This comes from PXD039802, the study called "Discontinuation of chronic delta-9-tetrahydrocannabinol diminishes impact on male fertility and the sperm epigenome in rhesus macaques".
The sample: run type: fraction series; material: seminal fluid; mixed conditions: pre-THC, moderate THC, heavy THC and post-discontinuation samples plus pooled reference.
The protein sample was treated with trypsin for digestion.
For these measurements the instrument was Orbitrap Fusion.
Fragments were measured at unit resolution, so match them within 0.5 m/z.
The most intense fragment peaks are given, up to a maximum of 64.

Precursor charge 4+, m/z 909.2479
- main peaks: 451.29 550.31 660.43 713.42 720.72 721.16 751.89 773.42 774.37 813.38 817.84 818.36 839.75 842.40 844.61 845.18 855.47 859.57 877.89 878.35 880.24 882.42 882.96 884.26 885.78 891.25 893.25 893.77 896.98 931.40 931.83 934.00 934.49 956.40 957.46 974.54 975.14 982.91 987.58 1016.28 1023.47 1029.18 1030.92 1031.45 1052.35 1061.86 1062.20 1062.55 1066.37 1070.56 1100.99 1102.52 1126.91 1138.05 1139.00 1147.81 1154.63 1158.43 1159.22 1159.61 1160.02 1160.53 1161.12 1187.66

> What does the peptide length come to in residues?
Number of residues: 23.

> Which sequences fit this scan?
[TMTpro]-EIILVDDASVDEYLHDK[TMTpro]LDEYVK[TMTpro]
Match probability: 99%
Alternative assignments: none in contention

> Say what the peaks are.
451.29 y1+ | 550.31 y2+ | 713.42 y3+ | 842.40 y4+ | 957.46 y5+ | 1070.56 y6+ | 751.89 y7++ | 1016.28 y11++ | 720.72 y12+++ | 1138.05 y13++ | 1187.66 y14++ | 845.18 y16+++ | 660.43 b3+ | 773.42 b4+ | 987.58 b6+ | 1102.52 b7+ | 884.26 b13++ | 1066.37 b16++ | 774.37 b4+ 13C

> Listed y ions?
y1, y2, y3, y4, y5, y6, y7, y11, y12, y13, y14 and y16.